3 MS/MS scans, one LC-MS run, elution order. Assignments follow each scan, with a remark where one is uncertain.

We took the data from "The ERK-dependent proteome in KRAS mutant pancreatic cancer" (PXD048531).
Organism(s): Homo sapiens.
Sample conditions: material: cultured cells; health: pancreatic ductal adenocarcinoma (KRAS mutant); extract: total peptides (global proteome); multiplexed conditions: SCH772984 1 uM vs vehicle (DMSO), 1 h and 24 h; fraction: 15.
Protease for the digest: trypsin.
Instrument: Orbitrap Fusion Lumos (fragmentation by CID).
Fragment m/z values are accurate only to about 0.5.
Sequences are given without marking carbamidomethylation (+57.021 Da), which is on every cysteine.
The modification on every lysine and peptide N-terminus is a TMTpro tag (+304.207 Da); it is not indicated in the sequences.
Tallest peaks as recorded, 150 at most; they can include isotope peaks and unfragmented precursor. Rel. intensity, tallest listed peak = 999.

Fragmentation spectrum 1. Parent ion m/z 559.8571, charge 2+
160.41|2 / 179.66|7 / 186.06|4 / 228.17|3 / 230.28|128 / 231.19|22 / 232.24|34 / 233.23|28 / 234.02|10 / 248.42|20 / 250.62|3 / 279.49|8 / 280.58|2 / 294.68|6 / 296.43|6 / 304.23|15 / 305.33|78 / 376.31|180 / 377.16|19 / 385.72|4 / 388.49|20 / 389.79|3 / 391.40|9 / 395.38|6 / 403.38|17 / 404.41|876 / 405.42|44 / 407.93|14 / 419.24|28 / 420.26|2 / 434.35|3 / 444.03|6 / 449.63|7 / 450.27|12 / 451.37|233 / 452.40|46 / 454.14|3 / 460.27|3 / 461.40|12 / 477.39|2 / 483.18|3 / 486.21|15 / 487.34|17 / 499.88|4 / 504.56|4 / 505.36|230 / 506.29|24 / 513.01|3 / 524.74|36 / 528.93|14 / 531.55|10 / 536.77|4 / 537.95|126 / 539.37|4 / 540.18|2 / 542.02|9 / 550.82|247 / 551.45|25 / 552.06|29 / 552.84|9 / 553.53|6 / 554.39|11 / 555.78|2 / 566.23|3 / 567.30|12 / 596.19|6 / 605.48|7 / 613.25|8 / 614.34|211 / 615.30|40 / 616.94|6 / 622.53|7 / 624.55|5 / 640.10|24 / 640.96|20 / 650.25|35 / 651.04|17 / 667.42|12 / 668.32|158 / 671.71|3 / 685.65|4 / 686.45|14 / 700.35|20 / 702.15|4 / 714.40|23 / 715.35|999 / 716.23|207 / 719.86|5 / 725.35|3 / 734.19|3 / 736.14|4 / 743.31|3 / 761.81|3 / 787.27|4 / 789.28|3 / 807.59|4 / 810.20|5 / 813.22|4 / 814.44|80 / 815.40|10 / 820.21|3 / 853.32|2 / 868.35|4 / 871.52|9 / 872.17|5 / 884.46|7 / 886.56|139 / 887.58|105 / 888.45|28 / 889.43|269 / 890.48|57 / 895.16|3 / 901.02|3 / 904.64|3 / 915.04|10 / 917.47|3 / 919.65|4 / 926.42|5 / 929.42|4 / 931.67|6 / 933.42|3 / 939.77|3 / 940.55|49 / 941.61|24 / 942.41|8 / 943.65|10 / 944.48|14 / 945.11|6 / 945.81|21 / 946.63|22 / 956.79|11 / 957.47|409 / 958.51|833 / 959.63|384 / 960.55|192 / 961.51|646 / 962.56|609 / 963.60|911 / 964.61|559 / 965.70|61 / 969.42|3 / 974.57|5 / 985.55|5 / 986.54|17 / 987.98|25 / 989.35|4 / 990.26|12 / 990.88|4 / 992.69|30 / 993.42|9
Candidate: unassigned

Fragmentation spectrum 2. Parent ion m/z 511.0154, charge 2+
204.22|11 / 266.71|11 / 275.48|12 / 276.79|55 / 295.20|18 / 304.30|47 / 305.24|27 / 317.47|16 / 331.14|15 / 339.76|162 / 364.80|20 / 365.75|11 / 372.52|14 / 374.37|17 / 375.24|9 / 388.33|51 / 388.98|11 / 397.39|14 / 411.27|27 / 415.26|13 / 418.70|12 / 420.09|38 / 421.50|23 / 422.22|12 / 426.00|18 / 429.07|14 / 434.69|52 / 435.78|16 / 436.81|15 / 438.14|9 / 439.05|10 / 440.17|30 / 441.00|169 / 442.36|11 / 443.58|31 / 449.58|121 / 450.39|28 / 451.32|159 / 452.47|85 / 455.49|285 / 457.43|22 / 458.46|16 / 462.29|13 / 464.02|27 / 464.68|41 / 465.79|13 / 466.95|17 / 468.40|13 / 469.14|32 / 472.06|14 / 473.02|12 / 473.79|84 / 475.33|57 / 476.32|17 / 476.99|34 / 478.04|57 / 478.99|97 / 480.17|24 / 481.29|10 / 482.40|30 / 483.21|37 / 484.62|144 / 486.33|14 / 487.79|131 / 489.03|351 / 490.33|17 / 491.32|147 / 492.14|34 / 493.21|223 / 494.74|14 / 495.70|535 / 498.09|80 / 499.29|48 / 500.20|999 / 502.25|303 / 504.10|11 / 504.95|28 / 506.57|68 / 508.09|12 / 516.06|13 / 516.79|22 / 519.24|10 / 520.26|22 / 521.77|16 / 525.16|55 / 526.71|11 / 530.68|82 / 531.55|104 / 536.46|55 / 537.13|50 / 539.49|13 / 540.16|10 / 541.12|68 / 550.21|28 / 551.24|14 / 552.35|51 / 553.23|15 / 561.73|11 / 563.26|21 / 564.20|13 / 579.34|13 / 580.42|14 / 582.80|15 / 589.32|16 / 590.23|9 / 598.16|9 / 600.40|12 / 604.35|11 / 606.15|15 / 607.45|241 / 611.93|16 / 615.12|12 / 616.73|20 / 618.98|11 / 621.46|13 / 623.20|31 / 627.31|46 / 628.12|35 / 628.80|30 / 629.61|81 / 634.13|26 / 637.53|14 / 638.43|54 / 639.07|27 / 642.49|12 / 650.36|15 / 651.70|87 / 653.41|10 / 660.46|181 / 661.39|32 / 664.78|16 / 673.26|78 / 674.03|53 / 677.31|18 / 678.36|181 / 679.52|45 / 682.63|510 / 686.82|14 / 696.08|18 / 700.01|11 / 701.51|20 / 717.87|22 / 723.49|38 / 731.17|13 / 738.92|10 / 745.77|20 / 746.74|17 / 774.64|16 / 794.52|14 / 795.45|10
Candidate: none found

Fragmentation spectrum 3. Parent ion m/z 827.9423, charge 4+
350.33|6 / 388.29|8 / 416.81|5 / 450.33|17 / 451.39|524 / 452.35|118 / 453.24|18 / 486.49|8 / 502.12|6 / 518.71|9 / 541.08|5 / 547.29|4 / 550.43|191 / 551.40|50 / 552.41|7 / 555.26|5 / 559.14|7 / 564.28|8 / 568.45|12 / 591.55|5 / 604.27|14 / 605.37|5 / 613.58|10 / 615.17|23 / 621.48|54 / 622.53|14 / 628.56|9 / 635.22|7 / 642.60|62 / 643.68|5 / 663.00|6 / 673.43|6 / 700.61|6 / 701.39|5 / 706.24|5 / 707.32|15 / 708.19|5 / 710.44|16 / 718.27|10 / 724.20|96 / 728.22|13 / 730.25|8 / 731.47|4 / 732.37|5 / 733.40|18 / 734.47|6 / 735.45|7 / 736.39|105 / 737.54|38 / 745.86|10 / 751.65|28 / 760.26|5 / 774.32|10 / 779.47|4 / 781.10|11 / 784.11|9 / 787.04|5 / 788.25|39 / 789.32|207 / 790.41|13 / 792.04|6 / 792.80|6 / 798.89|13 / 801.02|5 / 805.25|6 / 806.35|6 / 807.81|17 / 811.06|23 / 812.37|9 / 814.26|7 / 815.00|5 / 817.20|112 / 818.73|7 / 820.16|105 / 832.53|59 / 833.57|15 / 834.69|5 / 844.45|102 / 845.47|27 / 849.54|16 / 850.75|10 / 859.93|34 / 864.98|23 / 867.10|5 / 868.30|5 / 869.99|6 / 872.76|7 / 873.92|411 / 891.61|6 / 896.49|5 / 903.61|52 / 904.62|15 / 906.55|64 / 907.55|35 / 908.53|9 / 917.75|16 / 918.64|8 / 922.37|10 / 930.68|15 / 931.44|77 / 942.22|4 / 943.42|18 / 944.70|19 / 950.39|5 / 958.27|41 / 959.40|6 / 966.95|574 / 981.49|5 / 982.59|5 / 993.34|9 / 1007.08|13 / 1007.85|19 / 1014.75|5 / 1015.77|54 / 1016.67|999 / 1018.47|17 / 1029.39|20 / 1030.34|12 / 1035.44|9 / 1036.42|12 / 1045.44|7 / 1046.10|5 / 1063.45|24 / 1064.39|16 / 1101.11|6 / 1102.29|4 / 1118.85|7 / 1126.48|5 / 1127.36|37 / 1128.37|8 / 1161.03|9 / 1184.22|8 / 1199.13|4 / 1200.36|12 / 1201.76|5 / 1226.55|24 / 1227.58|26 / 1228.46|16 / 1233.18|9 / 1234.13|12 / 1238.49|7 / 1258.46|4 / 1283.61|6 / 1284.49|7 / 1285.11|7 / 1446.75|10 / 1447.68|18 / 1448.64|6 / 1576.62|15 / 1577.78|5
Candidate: no peptide assigned